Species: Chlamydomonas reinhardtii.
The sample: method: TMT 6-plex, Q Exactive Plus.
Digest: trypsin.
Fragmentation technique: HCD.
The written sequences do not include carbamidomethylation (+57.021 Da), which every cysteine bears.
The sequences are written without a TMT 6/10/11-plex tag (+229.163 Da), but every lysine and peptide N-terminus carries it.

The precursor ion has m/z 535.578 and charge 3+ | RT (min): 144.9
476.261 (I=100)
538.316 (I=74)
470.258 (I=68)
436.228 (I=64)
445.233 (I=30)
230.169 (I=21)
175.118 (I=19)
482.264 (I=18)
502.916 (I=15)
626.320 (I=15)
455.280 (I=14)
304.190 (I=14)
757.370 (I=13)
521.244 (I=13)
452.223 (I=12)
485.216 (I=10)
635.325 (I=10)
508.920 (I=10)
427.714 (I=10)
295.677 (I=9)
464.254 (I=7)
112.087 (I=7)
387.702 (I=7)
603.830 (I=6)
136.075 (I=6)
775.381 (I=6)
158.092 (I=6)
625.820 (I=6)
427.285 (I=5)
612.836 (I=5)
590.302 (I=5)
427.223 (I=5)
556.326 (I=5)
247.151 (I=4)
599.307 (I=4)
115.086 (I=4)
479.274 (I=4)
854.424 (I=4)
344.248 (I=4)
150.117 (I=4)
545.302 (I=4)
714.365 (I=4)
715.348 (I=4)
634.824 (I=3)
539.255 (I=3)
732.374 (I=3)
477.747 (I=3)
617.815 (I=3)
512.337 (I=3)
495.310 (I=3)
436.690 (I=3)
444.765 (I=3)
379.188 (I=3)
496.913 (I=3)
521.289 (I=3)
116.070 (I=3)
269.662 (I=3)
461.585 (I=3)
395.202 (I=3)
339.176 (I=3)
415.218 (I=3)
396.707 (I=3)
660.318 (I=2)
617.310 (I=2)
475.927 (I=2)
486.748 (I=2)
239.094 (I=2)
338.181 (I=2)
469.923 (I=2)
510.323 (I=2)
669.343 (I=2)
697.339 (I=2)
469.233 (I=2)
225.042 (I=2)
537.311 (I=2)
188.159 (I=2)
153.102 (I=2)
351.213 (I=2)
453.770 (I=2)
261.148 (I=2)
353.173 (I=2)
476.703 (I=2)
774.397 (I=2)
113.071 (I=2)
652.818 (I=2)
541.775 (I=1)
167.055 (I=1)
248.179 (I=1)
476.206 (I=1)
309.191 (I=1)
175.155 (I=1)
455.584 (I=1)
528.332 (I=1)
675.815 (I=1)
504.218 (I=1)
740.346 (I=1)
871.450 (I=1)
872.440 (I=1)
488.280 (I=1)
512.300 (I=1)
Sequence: PQT[+79.9663]PPRS[+79.9663]GGYR
Certainty: 99%
Could also be: none
Modifications: phosphorylation on T3 and phosphorylation on S7; Chemical formula: C60[13C]4H104N19[15N]O24P2; Theoretical neutral mass: 1603.7112 Da; Intensity explained: 38%; Cleavages seen: 7 of 10; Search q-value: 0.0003; From protein: Cilia- and flagella-associated protein 45 (CFAP45, A8I9E8); Position in protein: 2-12; Neutral mass: 1603.712 Da; Order not fixed by the main ion series: P1-Q2, P5-S7
Peak annotations:
mz,ion
112.09,imm. R-17
136.08,imm. Y
158.09,y1-17
175.12,y1
230.17,whole tag
338.18,y2
339.18,y6-98^2+
351.21,internal PPR
387.70,y7-98^2+
395.20,y3
427.29,a2
436.23,y8-98^2+
436.69,y7^2+
444.77,b6-98^2+
452.22,y4
455.28,b2
476.70,y8-17^2+
485.22,y8^2+
502.92,p-98^3+
521.24,y5-98
538.32,b3-98
774.40,y7-98
871.45,y8-98